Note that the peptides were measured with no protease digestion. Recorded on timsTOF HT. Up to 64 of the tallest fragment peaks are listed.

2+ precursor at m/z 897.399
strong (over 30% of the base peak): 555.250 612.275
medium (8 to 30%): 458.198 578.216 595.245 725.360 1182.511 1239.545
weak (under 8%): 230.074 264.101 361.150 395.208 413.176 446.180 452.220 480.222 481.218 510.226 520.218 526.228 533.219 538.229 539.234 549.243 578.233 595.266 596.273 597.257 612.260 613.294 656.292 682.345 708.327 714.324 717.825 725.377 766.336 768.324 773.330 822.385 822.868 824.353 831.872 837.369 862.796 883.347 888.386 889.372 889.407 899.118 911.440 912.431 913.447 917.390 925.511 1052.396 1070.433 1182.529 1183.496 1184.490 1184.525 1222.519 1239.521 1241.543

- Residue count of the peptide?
  Length: 16 residues.

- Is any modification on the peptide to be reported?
  Yes. Present: cyclisation to pyroglutamate on the N-terminus.

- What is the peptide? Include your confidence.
  (pyro)-QNGKDQNDWIGPPNNN
P(correct): 0.99

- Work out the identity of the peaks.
  361.150 → y3+ +NNN
458.198 → y4+ +P
555.250 → y5+ +P
612.275 → y6+ +G
725.360 → y7+ +I
911.440 → y8+ +W
526.228 → b5+
768.324 → b7+ +QN
883.347 → b8+ +D
1182.511 → b10+ +WI
1239.545 → b11+ +G
230.074 → y2-NH3+
538.229 → y5-NH3+
595.245 → y6-NH3+
708.327 → y7-NH3+
1052.396 → b9-NH3+
1222.519 → b11-NH3+
822.868 → b15-NH3++
888.386 → precursor-H2O++

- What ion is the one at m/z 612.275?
  m/z 612.275 is assigned as y6+, that is, the last 6 residues (GPPNNN), charge 1+.

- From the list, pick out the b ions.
  b5, b7, b8, b10 and b11.